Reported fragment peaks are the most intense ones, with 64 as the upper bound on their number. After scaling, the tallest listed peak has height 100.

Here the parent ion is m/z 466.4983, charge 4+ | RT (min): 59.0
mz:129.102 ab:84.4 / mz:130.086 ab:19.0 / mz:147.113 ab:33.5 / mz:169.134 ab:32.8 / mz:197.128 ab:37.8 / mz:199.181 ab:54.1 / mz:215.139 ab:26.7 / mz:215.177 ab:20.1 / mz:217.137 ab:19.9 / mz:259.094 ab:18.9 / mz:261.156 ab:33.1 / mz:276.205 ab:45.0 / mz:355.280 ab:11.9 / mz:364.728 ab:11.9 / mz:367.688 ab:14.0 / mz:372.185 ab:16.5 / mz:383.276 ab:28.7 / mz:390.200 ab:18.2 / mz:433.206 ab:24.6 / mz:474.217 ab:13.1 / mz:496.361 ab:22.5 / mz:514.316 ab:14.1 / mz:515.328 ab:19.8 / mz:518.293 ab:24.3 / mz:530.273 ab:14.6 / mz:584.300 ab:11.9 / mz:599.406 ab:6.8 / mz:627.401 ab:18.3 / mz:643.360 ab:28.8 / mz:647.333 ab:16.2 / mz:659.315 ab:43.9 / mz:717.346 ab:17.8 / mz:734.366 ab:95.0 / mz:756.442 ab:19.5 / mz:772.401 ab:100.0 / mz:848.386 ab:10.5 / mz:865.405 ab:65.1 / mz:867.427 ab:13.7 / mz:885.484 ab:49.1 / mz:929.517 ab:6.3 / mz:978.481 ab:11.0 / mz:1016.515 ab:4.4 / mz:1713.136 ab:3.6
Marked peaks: 147.113 -> y1+ +K, 261.156 -> y2+ +N, 390.200 -> y3+ +E, 518.293 -> y4+ +K, 647.333 -> y5+ +E, 734.366 -> y6+ +S, 367.688 -> y6++, 865.405 -> y7+ +M, 433.206 -> y7++, 978.481 -> y8+ +I, 383.276 -> b3+ +LIR, 496.361 -> b4+ +L, 627.401 -> b5+ +M, 756.442 -> b6+ +E, 885.484 -> b7+ +E, 129.102 -> y1-H2O+, 130.086 -> y1-NH3+, 372.185 -> y3-H2O+, 717.346 -> y6-NH3+, 848.386 -> y7-NH3+, 199.181 -> a2+, 355.280 -> a3+, 599.406 -> a5+, 259.094 -> internal-EE, 474.217 -> internal-SEKE, 514.316 -> internal-IRLM, 530.273 -> internal-RLME
Candidate sequences: {"LIRLMEEIMSEKENK": "99%"}
Formula: C79H139N21O26S2
Error: -0.0 ppm
Bond coverage: 12 of 14
Source protein: Probable ATP-dependent RNA helicase DDX5 (Ddx5, Q61656)
Species: Mus musculus
Precursor neutral mass: 1861.964 Da

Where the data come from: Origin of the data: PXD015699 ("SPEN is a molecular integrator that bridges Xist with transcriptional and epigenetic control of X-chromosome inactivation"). The sample originates from Mus musculus. Conditions of this sample: material: nuclear extract; extract: GFP-trap immunoprecipitate. The peptides come from proteins digested with trypsin. Mass spectrometer Q Exactive HF-X, fragmentation HCD.